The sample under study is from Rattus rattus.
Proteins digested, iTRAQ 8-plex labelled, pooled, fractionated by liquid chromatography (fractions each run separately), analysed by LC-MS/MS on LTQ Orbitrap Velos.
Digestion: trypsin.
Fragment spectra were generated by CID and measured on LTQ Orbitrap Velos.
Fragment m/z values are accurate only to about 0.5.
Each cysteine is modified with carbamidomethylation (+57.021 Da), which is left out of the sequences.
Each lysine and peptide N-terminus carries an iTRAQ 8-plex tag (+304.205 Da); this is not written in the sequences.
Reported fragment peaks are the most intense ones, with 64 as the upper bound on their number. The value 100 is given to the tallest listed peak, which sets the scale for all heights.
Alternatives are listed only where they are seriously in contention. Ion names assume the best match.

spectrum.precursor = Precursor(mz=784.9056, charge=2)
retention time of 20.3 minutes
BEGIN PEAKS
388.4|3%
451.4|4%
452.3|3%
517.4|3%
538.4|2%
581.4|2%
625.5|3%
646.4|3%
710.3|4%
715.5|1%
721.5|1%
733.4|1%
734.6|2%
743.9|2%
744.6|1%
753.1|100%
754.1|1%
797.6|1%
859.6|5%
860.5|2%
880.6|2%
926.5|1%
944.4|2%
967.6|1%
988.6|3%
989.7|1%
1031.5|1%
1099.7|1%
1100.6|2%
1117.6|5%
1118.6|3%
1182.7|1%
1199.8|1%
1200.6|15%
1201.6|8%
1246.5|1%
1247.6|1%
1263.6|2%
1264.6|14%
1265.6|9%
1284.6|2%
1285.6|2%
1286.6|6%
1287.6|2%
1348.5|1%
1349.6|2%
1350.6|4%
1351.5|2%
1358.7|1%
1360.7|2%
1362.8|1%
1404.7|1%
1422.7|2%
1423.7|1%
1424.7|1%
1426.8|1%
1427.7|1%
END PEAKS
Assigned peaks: 1117.6 = y7+, 859.6 = y5+, 710.3 = b3+, 451.4 = y1+, 988.6 = y6+, 625.5 = y3+, 1118.6 = b7+, 452.3 = b1+, 860.5 = y5+ M+1, 538.4 = y2+, 581.4 = b2+, 989.7 = y6+ M+1, 1031.5 = b6+
Suggested sequence: M(+15.99)EESFSSK (90%)
PTMs: oxidation on M1
Calculated monoisotopic mass: 1567.8013 Da
Intensity explained: 16%
Bonds covered: 6 of 7
Neutral mass: 1567.797 Da
Order not shown by the fragments: S4-F5